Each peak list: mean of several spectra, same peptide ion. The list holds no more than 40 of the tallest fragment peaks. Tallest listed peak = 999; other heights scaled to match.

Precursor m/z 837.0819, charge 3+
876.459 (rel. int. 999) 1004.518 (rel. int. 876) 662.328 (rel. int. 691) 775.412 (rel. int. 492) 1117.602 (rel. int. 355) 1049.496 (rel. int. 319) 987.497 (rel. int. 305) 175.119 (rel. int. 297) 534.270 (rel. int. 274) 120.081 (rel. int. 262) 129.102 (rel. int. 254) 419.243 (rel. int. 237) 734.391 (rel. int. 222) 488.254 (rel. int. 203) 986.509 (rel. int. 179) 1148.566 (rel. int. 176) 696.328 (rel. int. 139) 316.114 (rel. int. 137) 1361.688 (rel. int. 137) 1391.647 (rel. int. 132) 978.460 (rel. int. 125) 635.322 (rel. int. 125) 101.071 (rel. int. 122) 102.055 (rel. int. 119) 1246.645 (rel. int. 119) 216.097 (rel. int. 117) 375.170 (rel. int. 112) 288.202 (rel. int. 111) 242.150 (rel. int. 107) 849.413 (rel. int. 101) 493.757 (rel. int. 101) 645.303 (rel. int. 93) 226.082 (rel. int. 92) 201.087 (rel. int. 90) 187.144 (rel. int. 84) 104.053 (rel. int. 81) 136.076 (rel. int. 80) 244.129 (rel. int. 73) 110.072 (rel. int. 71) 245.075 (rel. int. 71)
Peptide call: MDKIFVDEAVN(+0.98)ELQTIQDMLR - 0.99
Molecular formula: C108H177N27O37S2; Matched intensity: 87%; Bonds covered: 18 of 20; From protein: Ribosomal protein uL3 glutamine methyltransferase (prmB, P39199); Residues: 1-21; Organism: Escherichia coli; Order taken from the database: M1-K3
Peak annotations:
876.459 (rel. int. 999)[y7] 1004.518 (rel. int. 876)[y8] 662.328 (rel. int. 691)[y5] 775.412 (rel. int. 492)[y6] 1117.602 (rel. int. 355)[y9] 1049.496 (rel. int. 319)[b9] 987.497 (rel. int. 305)[y8-17] 175.119 (rel. int. 297)[y1] 534.270 (rel. int. 274)[y4] 120.081 (rel. int. 262)[F immonium] 129.102 (rel. int. 254)[?] 419.243 (rel. int. 237)[y3] 734.391 (rel. int. 222)[b6] 488.254 (rel. int. 203)[b4] 986.509 (rel. int. 179)[y8-18] 1148.566 (rel. int. 176)[b10] 696.328 (rel. int. 139)[?] 316.114 (rel. int. 137)[int DEA] 1361.688 (rel. int. 137)[?] 1391.647 (rel. int. 132)[?] 978.460 (rel. int. 125)[b8] 635.322 (rel. int. 125)[b5] 101.071 (rel. int. 122)[Q immonium] 102.055 (rel. int. 119)[E immonium] 1246.645 (rel. int. 119)[y10] 216.097 (rel. int. 117)[?] 375.170 (rel. int. 112)[b3] 288.202 (rel. int. 111)[y2] 242.150 (rel. int. 107)[int LQ] 849.413 (rel. int. 101)[b7] 493.757 (rel. int. 101)[y8-18^2+] 645.303 (rel. int. 93)[y5-17] 226.082 (rel. int. 92)[?] 201.087 (rel. int. 90)[int EA] 187.144 (rel. int. 84)[?] 104.053 (rel. int. 81)[M immonium] 136.076 (rel. int. 80)[?] 244.129 (rel. int. 73)[int DK] 110.072 (rel. int. 71)[?] 245.075 (rel. int. 71)[int DE]

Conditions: Taxon: Escherichia coli. Acquired with HCD fragmentation.